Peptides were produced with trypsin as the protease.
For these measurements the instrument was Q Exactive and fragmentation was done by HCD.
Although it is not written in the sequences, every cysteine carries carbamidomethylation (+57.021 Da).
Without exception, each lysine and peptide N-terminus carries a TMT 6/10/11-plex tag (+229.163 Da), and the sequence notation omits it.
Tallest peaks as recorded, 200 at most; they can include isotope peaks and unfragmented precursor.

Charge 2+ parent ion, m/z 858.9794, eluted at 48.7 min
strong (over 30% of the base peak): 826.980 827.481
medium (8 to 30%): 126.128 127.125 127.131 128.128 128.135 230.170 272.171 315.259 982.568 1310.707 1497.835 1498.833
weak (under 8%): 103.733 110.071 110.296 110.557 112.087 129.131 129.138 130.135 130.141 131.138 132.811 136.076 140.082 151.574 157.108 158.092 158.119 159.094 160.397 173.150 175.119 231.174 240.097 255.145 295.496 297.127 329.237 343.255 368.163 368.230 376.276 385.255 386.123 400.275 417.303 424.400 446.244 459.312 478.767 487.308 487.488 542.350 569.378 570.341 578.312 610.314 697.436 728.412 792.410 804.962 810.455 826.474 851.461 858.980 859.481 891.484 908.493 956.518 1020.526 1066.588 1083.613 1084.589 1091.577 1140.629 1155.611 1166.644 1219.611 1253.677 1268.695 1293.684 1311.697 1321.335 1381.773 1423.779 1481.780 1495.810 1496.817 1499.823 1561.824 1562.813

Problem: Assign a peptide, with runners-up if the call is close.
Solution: IGSM(ox)TGVEQALLPR
Probability correct: 99%
Other contenders: n/a

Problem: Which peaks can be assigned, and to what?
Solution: 826.980 precursor-CH4SO^2+, 827.481 b7-CH4SO, 230.170 cleaved tag, 126.128 reporter ion, 127.125 reporter ion, 127.131 reporter ion, 1310.707 y13-CH4SO, 315.259 a1, 128.128 reporter ion, 128.135 reporter ion, 272.171 y2, 982.568 y9, 343.255 b1, 255.145 y2-NH3, 858.980 precursor^2+, 129.131 reporter ion, 697.436 y6, 459.312 a3, 129.138 reporter ion, 956.518 b8-CH4SO, 400.275 b2, 130.135 reporter ion, 859.481 precursor^2+ isotope, 130.141 reporter ion, 131.138 reporter ion, 1083.613 y10, 487.308 b3, 1166.644 y11-CH4SO, 728.412 b6-CH4SO, 385.255 y3, 1219.611 b10, 826.474 y7, 1066.588 y10-NH3, 792.410 b6, 175.119 y1, 1020.526 b8, 1253.677 y12-CH4SO, 569.378 y5, 1084.589 b9-CH4SO, 112.087 imm. R-NH3, 158.092 y1-NH3, 570.341 b4-CH4SO, 231.174 cleaved tag isotope, 368.230 y3-NH3, 157.108 y1-H2O, 891.484 b7